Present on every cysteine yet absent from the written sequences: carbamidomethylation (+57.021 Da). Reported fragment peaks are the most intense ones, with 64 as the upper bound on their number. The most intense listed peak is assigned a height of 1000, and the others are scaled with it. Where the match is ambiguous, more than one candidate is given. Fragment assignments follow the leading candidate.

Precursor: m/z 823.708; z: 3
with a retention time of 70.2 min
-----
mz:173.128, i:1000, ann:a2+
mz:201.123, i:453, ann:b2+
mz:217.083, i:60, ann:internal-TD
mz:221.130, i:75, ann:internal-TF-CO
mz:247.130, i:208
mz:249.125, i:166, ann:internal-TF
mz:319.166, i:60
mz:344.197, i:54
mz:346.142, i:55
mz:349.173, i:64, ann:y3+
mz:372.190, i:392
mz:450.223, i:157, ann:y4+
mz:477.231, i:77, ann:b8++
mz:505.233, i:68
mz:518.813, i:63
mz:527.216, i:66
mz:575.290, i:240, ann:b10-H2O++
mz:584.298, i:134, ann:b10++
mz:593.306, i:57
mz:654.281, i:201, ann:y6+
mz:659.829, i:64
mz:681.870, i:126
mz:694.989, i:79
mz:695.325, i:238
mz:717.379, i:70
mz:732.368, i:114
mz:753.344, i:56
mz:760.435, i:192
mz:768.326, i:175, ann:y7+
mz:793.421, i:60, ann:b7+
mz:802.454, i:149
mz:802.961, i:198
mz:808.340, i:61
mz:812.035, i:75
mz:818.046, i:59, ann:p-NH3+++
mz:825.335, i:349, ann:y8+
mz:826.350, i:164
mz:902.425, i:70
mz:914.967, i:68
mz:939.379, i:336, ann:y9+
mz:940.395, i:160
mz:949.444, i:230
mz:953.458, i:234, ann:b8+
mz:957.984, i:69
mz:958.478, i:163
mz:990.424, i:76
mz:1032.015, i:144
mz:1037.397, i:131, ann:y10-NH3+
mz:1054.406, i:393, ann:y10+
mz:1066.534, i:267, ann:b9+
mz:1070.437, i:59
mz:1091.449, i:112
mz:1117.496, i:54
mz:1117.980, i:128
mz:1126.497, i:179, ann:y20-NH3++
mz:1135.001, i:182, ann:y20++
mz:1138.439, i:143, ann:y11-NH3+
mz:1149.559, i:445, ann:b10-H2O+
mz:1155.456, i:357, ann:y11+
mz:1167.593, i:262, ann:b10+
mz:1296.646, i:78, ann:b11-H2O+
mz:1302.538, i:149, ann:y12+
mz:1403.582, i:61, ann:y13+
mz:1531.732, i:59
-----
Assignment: TVINDHICLTFTDNGNGM[Oxidation]TSDK
Match confidence: high, 99%
Modifications: oxidation on M18; Chemical formula: C101H161N29O39S2; Calculated monoisotopic mass: 2468.0948 Da; Matched intensity: 62%; Bonds covered: 13 of 21; Precursor neutral mass: 2468.102 Da; Residues the ladder does not order: T1-V2, I3-I7, G17-M18, S20-K22

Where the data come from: This one is from Homo sapiens. The sample: strain: U2OS; treatment: untreated; time: 0 h; extract: His10-SUMO-2 conjugate purification (denaturing). The protein sample was treated with trypsin for digestion. Fragmentation | HCD.